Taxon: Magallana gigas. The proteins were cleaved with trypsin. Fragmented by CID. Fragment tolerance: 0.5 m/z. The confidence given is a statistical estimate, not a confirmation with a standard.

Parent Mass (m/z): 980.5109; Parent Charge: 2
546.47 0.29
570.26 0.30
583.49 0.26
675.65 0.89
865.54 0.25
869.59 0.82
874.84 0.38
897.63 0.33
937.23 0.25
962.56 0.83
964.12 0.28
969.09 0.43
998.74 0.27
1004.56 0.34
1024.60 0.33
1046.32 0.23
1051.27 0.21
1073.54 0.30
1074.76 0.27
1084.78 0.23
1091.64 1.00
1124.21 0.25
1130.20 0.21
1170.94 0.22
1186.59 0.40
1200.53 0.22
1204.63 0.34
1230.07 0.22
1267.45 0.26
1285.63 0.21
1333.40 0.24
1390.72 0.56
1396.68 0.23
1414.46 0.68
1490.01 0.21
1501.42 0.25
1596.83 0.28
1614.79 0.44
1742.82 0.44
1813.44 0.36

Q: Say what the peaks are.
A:
- 675.65: y6
- 1004.56: y9
- 1091.64: y10
- 1204.63: y11
- 1333.40: y12
- 1390.72: y13
- 1490.01: y14
- 874.84: y16^2
- 570.26: b5
- 869.59: b8
- 1186.59: b11
- 1285.63: b12
- 1414.46: b13
- 1614.79: b15
- 1742.82: b16
- 865.54: y16-H2O^2
- 1267.45: b12-H2O
- 1396.68: b13-H2O
- 1596.83: b15-H2O
- 546.47: y5 or y10^2

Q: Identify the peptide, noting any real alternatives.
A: LVEEVGEISETVESLQAK
Confidence in the match: very high, 99%

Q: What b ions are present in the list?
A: b5, b8, b11, b12, b13, b15 and b16.

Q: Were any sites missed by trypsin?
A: Zero.

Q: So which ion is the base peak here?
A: m/z 1091.64 is identified as y10, representing the last 10 residues (SETVESLQAK), charge 1+.